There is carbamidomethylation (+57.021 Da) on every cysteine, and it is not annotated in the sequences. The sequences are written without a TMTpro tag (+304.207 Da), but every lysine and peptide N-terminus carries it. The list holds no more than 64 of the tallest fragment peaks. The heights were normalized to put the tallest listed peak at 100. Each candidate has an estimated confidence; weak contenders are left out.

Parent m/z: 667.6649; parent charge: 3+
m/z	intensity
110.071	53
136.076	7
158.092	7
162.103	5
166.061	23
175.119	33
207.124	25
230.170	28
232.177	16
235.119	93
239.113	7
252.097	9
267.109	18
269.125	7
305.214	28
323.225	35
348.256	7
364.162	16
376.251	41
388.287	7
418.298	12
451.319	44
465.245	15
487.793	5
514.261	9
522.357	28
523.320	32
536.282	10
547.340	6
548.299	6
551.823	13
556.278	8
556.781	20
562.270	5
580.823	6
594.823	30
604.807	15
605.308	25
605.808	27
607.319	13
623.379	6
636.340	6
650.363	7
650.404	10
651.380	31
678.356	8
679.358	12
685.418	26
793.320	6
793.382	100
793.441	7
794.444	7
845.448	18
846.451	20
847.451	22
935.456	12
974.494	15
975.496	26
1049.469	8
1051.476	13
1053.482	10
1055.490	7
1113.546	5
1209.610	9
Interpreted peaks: y1 +K 451.319, y2 +A 522.357, y3 +Y 685.418, y4 +C 845.448, y5 +E 974.494, y6++ +H 556.278, y7++ +P 604.807, b1 +C 465.245, b2 +A 536.282, b3 +A 607.319, b4 +A 678.356, b5 +D 793.382, a4 650.363, int PHE 364.162, immonium H 110.071, immonium Y 136.076, cleaved tag 305.214
Peptide call: CAAADPHECYAK (prob. 0.99)
Modified residues: only the fixed ones
Elemental formula: C73[13C]14H135N19[15N]4O26S2
Calculated mass: 1999.9741 Da
Error: -0.6 ppm
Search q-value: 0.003
Protein: Albumin (ALB, P02768)
Neutral mass: 1999.973 Da
Residues whose order the peaks leave open: none

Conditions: Source species: Homo sapiens. Enzymatic digestion was performed using trypsin. How were the spectra acquired? On Orbitrap Exploris 480, using HCD.